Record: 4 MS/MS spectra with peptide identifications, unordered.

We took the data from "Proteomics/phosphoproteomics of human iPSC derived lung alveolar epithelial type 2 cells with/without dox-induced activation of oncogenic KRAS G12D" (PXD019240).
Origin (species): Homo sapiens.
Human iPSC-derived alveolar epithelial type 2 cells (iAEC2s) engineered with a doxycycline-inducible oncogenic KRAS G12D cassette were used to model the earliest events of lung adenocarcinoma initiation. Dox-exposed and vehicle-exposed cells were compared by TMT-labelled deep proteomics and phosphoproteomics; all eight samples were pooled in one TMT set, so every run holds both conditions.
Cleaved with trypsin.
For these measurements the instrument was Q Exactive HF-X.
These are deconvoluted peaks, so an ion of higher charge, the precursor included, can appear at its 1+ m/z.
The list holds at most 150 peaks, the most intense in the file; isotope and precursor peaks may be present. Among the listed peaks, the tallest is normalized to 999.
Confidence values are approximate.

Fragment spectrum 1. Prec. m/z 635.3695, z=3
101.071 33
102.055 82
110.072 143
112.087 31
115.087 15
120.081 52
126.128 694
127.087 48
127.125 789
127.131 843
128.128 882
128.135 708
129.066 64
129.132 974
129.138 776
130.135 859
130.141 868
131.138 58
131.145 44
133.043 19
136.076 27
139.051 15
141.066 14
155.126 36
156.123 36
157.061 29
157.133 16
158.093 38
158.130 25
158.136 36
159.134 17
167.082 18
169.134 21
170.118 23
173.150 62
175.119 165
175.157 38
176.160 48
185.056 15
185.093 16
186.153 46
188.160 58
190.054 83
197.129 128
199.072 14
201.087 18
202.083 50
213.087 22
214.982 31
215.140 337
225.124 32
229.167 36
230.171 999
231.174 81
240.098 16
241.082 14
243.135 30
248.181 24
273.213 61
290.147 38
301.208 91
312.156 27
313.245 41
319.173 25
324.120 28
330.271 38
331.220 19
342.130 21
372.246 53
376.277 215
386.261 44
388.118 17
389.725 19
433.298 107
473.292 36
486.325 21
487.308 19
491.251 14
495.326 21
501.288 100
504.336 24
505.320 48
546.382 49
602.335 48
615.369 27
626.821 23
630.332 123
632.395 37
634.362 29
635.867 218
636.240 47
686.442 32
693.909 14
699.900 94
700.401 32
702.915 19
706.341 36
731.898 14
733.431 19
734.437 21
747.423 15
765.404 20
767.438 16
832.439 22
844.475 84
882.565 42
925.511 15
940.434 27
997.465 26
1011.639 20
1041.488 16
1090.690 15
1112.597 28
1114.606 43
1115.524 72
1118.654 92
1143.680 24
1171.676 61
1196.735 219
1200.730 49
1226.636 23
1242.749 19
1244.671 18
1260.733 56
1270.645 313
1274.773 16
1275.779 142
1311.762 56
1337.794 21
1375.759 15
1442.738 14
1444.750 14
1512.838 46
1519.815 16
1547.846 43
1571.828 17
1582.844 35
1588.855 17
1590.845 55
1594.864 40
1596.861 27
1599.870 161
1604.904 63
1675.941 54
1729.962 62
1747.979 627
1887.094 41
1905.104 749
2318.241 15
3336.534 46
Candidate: (tmt)-AAEEPSK(tmt)VEEK(tmt) - 90%
Formula: C75[13C]12H145N16[15N]3O27 | Bond coverage: 8 of 10 | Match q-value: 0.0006 | Source protein: Myristoylated alanine-rich C-kinase substrate (MARCKS, P29966) | Protein positions: 257-267
Peak assignments:
whole tag: 230.17
reporter ion: 129.13
reporter ion: 128.13
reporter ion: 130.14
reporter ion: 130.14
reporter ion: 127.13
reporter ion: 127.13
reporter ion: 129.14
reporter ion: 128.14
reporter ion: 126.13
y1: 376.28
b4: 630.33
b3: 501.29
b1: 301.21
immonium E: 102.06
whole tag iso1: 231.17
b7: 1171.68
a1: 273.21
reporter ion: 131.14
b2: 372.25
a4: 602.34
y2: 505.32
reporter ion: 131.15
a3: 473.29
a7: 1143.68
y2-H2O: 487.31
y4: 733.43
y7: 1274.77
y5: 1090.69

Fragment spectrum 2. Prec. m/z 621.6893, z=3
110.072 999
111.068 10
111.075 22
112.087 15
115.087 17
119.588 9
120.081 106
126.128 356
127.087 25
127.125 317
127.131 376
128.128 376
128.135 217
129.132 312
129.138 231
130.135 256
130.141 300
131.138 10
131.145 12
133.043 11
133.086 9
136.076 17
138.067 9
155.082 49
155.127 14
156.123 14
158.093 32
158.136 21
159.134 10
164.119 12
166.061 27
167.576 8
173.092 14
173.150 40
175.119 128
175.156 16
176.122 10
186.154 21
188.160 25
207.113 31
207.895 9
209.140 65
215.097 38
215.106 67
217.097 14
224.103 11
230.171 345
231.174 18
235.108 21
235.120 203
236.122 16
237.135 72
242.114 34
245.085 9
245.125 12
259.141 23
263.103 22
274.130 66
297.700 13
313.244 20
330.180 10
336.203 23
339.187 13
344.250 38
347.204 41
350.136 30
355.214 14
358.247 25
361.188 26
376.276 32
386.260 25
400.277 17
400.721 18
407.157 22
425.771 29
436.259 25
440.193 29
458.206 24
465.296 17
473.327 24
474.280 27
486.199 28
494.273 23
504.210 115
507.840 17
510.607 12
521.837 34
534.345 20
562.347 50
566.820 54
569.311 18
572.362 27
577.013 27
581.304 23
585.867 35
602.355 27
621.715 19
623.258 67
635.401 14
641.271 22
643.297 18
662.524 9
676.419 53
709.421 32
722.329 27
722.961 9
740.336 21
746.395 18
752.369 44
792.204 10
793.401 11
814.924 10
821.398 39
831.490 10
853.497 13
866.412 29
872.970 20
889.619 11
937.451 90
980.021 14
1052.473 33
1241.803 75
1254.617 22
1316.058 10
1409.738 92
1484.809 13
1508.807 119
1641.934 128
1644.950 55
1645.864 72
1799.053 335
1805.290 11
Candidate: (tmt)-GEGVK(tmt)LQVM(ox)ANSR - 90%
Formula: C73[13C]8H141N21[15N]2O24S | Bond coverage: 5 of 12 | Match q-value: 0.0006 | Source protein: Lysine--tRNA ligase (KARS1, Q15046) | Protein positions: 149-161
Peak assignments:
reporter ion: 128.13
reporter ion: 127.13
reporter ion: 126.13
whole tag: 230.17
reporter ion: 127.13
reporter ion: 129.13
reporter ion: 130.14
reporter ion: 130.14
reporter ion: 129.14
reporter ion: 128.14
y1: 175.12
y7: 821.40
b7 2+: 585.87
b6 2+: 521.84
y1-NH3: 158.09
whole tag iso1: 231.17
b5 2+: 465.30
immonium R-NH3: 112.09
b8 2+: 635.40
reporter ion: 131.15
y2-NH3: 245.13
reporter ion: 131.14
y1 iso1: 176.12

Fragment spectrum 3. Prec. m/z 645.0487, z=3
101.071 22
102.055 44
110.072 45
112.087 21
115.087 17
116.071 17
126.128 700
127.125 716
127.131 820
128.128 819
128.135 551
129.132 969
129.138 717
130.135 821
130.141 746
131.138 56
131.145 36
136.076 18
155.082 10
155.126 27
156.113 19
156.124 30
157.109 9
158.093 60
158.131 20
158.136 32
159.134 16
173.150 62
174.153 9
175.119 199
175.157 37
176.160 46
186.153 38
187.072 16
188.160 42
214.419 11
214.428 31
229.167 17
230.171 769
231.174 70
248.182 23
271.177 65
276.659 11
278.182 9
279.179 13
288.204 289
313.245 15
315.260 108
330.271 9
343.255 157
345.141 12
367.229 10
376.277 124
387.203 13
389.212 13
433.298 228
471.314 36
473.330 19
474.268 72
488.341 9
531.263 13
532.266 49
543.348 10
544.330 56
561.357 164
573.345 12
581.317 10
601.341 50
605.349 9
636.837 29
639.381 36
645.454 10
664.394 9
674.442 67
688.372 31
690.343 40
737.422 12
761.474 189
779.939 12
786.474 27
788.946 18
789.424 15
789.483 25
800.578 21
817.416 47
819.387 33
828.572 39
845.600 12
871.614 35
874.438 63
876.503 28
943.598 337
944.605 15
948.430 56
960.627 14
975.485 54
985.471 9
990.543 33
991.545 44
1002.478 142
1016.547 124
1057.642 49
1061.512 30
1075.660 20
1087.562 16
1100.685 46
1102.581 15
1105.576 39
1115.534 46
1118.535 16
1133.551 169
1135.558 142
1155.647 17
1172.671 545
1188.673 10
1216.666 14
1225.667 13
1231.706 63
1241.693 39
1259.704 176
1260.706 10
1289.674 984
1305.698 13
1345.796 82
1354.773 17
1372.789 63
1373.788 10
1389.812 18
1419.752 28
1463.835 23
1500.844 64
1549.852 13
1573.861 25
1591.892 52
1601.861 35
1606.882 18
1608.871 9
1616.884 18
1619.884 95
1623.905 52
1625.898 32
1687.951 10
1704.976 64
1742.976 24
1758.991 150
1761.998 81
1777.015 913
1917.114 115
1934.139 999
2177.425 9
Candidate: (tmt)-LQK(tmt)DNDSLQGK(tmt) - 99%
Formula: C75[13C]12H148N19[15N]3O26 | Bond coverage: 10 of 10 | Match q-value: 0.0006 | Source protein: Rab GTPase-binding effector protein 1 (RABEP1, Q15276) | Protein positions: 645-655
Peak assignments:
reporter ion: 129.13
reporter ion: 130.14
reporter ion: 127.13
reporter ion: 128.13
whole tag: 230.17
reporter ion: 130.14
reporter ion: 129.14
reporter ion: 127.13
reporter ion: 126.13
reporter ion: 128.14
b6: 1172.67
b4: 943.60
y2: 433.30
y5: 761.47
b7: 1259.70
y3: 561.36
b1: 343.26
y1: 376.28
a1: 315.26
whole tag iso1: 231.17
y4: 674.44
b9: 1500.84
b8: 1372.79
a7: 1231.71
reporter ion: 131.14
y3-NH3: 544.33
b5: 1057.64
b3: 828.57
b7-H2O: 1241.69
y8: 1105.58
reporter ion: 131.15
b2: 471.31
precursor-NH3 3+: 639.38
y7: 990.54
y6: 876.50
y10-NH3: 1573.86
immonium Q: 101.07
a3: 800.58
b6-NH3: 1155.65
b8-H2O: 1354.77
y8-H2O: 1087.56
b4 iso1: 944.61
b8 iso1: 1373.79
y3-H2O: 543.35
b7 iso1: 1260.71

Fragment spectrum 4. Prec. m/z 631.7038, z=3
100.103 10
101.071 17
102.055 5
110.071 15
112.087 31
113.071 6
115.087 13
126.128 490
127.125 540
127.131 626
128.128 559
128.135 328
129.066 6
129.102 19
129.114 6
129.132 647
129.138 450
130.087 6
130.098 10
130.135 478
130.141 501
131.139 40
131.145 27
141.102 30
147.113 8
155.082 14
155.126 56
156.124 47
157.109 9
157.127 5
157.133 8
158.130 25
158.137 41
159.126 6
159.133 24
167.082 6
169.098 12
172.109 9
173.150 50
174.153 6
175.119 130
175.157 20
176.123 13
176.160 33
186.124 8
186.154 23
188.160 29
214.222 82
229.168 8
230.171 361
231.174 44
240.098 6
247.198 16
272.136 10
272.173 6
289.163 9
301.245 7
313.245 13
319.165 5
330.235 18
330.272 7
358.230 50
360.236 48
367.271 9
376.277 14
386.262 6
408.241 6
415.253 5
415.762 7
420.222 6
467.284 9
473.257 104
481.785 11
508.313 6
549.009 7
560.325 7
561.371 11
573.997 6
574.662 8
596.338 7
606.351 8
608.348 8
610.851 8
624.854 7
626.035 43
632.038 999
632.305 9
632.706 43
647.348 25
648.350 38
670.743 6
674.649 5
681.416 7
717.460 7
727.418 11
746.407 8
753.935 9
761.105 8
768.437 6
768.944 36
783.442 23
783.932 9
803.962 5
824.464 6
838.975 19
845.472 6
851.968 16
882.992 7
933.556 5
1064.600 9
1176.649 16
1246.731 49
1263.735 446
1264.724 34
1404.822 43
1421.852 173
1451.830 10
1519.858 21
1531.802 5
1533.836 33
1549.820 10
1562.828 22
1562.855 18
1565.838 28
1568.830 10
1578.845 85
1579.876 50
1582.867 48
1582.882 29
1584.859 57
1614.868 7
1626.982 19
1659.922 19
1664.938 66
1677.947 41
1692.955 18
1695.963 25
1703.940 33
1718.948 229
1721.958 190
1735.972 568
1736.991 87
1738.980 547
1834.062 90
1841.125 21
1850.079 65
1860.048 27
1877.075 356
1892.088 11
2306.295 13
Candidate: (tmt)-QDK(tmt)MTNAK(tmt)NR - 90%
Formula: C71[13C]12H144N21[15N]3O23S | Bond coverage: 6 of 9 | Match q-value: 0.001 | Source protein: Ras GTPase-activating-like protein IQGAP1 (IQGAP1, P46940) | Protein positions: 267-276
Peak assignments:
reporter ion: 129.13
reporter ion: 127.13
reporter ion: 128.13
reporter ion: 127.13
reporter ion: 130.14
reporter ion: 126.13
reporter ion: 130.14
reporter ion: 129.14
whole tag: 230.17
reporter ion: 128.14
y1: 175.12
b2: 473.26
b1: 358.23
whole tag iso1: 231.17
precursor-NH3 3+: 626.04
reporter ion: 131.14
immonium R-NH3: 112.09
reporter ion: 131.15
a1: 330.24
immonium Q: 101.07
b6: 1176.65
y1 iso1: 176.12
y2-NH3: 272.14
y1-H2O: 157.11
y2: 289.16
b3 2+: 415.76
y4: 717.46
y9 2+: 768.44
immonium R: 129.11